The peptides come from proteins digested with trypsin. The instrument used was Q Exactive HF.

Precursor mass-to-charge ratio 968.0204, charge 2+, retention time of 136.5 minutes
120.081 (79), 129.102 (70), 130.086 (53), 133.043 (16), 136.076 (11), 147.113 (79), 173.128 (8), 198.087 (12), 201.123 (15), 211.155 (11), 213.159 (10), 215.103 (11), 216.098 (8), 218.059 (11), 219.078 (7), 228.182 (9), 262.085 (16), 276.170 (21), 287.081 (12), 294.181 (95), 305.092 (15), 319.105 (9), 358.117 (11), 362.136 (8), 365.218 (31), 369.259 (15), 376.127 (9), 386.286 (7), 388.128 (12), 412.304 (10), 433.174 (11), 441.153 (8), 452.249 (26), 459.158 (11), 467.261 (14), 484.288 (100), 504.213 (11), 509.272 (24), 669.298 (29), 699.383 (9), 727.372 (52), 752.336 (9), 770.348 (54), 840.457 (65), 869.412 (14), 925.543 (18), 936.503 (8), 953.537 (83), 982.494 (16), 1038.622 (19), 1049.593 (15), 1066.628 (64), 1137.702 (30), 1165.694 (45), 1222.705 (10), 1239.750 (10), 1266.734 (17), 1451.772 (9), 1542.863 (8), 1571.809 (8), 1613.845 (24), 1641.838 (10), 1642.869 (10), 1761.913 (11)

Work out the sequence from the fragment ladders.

Precursor record: m/z 968.0204 | charge 2+ | neutral mass 1934.026 Da.

We read the y series from the C-terminus, starting from water plus a proton (19.018):
y1 147.113: +128.095 = K
y2 294.181: +147.068 = F
y3 365.218: +71.037 = A
y4 452.249: +87.031 = S
y5 509.272: +57.023 = G
y6 669.298: +160.026 = C(+57.02)
y7 770.348: +101.050 = T
y8 869.412: +99.064 = V
y9 982.494: +113.082 = L/I
Remaining mass between the last y ion and MH+: 952.54 = residues not identified by this step

From the N-terminus, the b series, with one proton (1.007) as its origin:
b ion 369.259: +368.252 = residues not identified by this step
b ion 484.288: +115.029 = D
b ion 727.372: +243.084 = tentatively D + Q, or E + N, or G + W, order unknown
b ion 840.457: +113.085 = L/I
b ion 953.537: +113.080 = L/I
b ion 1066.628: +113.091 = L/I
b ion 1165.694: +99.066 = V
b ion 1266.734: +101.040 = T

From these steps alone: <368.252>D<243.084>LLLVTC(cam)GSAFK. Mass does not tell L from I, so L stands for either.

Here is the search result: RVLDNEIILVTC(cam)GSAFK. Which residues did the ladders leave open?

368.252 Da is RVL, whose residues add up to 368.254.
243.084 Da is NE, whose residues add up to 243.086.
Peptide mass: 1934.030 Da (calculated).

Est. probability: 99%
Fragment matches:
F immonium: 120.081
y1-18: 129.102
y1-17: 130.086
C(cam) immonium: 133.043
y1: 147.113
int. VT-28: 173.128
int. GSA-18: 198.087
int. VT: 201.123
int. VL: 213.159
int. GSA: 216.098
int. C(cam)G: 218.059
a2: 228.182
int. TC(cam): 262.085
y2-18: 276.170
int. C(cam)GS-18: 287.081
y2: 294.181
int. C(cam)GS: 305.092
int. TC(cam)G: 319.105
y3: 365.218
b3: 369.259
int. C(cam)GSA: 376.127
y4: 452.249
b4-17: 467.261
b4: 484.288
y5: 509.272
y6: 669.298
b6: 727.372
y7-18: 752.336
y7: 770.348
b7: 840.457
y8: 869.412
a8: 925.543
b8-17: 936.503
b8: 953.537
y9: 982.494
a9: 1038.622
b9-17: 1049.593
b9: 1066.628
a10: 1137.702
b10: 1165.694
b11: 1266.734
y13: 1451.772
y16-17: 1761.913